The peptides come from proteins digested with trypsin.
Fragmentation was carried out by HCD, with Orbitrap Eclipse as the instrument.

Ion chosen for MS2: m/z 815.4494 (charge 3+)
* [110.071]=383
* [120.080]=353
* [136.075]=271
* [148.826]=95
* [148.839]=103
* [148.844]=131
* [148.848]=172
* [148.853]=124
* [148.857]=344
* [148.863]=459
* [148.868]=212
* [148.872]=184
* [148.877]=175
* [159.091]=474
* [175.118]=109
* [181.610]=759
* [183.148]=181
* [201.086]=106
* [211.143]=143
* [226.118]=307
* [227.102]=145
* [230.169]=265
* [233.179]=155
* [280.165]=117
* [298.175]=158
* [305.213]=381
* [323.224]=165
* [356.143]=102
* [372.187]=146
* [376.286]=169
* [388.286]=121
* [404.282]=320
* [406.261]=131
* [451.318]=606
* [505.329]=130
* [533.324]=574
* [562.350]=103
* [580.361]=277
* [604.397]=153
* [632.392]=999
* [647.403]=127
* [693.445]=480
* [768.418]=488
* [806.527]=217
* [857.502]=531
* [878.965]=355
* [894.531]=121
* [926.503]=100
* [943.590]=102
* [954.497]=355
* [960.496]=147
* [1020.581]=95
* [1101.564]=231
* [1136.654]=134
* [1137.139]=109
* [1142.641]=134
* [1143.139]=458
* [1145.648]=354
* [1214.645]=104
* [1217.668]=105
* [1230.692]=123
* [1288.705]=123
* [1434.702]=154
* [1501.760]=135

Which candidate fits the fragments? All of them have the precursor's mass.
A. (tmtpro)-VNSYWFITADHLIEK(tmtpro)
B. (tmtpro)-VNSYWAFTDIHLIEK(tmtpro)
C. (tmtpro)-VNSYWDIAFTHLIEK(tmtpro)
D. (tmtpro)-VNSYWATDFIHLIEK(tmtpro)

Choice A ((tmtpro)-VNSYWFITADHLIEK(tmtpro)).

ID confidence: very strong, 99%
Explained peaks: 451.318 = y1 | 580.361 = y2 | 693.445 = y3 | 806.527 = y4 | 943.590 = y5 | 1230.692 = y8 | 404.282 = b1 | 768.418 = b4 | 954.497 = b5 | 1101.564 = b6 | 1214.645 = b7 | 1501.760 = b10 | 562.350 = y2-H2O | 376.286 = a1 | 926.503 = a5 | 110.071 = imm H | 120.080 = imm F | 136.075 = imm Y | 159.091 = imm W | 305.213 = intact tag